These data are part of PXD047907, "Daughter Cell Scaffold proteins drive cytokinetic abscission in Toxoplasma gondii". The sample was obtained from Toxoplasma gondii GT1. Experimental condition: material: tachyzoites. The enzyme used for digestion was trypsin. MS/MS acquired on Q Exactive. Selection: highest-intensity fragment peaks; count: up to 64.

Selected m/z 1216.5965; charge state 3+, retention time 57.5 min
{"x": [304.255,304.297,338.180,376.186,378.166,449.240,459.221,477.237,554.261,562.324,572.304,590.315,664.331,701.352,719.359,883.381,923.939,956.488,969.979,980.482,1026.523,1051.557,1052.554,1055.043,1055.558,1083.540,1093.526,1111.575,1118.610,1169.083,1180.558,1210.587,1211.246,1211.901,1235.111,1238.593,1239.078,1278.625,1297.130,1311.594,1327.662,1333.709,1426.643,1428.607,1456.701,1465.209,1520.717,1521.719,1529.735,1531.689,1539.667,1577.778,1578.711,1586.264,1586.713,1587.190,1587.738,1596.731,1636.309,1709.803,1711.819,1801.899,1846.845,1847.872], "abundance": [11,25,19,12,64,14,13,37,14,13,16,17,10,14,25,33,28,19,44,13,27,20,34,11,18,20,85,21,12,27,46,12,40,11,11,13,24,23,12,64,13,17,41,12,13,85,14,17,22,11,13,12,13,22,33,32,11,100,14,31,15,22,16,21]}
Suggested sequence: TFEVLEPLKDLC(cam)NLEHLGLDMSPISNQSEYR [secure, 99%]
Calculated monoisotopic mass: 3646.7647 Da
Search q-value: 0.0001
Organism: Toxoplasma gondii
Neutral mass: 3646.768 Da
Assigned peaks:
- 338.180: y2+
- 554.261: y4+
- 883.381: y7+
- 1093.526: y9+
- 1180.558: y10+
- 1311.594: y11+
- 1426.643: y12+
- 1596.731: y14+
- 1709.803: y15+
- 1846.845: y16+
- 923.939: y16++
- 1238.593: y21++
- 1465.209: y25++
- 1529.735: y26++
- 1586.264: y27++
- 378.166: b3+
- 477.237: b4+
- 590.315: b5+
- 719.359: b6+
- 1801.899: b15+
- 969.979: b16++
- 1026.523: b17++
- 1055.043: b18++
- 1111.575: b19++
- 1169.083: b20++
- 1521.719: y13-H2O+
- 1578.711: y14-H2O+
- 1456.701: y25-NH3++
- 1520.717: y26-H2O++
- 1577.778: y27-NH3++
- 459.221: b4-H2O+
- 572.304: b5-H2O+
- 701.352: b6-H2O+
- 449.240: a4+
- 562.324: a5+
- 1210.587: precursor-H2O+++
- 376.186: internal FEV